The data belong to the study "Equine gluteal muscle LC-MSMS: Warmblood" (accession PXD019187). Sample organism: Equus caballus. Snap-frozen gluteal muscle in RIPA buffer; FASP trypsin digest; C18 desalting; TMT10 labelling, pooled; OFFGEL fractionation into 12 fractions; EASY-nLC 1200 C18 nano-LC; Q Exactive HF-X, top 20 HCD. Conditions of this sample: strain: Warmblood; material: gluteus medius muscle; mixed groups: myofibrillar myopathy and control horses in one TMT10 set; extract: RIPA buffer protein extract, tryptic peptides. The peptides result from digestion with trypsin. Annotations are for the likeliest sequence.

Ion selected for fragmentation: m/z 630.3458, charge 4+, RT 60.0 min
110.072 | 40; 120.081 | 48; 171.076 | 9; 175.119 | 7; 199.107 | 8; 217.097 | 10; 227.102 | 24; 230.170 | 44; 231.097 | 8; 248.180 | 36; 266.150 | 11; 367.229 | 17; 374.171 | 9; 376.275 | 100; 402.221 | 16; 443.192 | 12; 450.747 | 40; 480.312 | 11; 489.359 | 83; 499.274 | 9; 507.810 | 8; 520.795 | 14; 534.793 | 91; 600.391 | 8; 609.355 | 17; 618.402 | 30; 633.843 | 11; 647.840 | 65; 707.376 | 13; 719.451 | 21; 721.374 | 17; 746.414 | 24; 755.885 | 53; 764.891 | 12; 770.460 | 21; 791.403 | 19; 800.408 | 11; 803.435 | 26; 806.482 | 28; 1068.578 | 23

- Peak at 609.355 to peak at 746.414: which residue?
  A difference of 137.059 is observed; it matches histidine (H), residue mass 137.059.

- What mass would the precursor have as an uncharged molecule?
  2517.354 Da, calculated as (m/z − 1.00728) × 4.

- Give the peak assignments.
  376.275 -> y1 | 534.793 -> b8++ | 489.359 -> y2 | 647.840 -> b10++ | 755.885 -> b12-H2O++ | 120.081 -> immonium F | 230.170 -> whole tag | 450.747 -> b6++ | 110.072 -> immonium H | 618.402 -> y3 | 806.482 -> y5 | 803.435 -> b5 | 227.102 -> internal PE | 746.414 -> b4 | 1068.578 -> b8 | 719.451 -> y4 | 791.403 -> b13-H2O++ | 367.229 -> b1 | 721.374 -> b11++ | 609.355 -> b3 | 402.221 -> b5++ | 764.891 -> b12++ | 266.150 -> internal PPA | 800.408 -> b13++ | 480.312 -> b2 | 374.171 -> internal PEF | 499.274 -> b7++ | 600.391 -> y3-H2O | 231.097 -> internal TE | 199.107 -> internal PE-CO

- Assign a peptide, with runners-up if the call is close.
  [TMT6plex]-HIEHGPPAPEFSALSTEIK[TMT6plex] [0.99]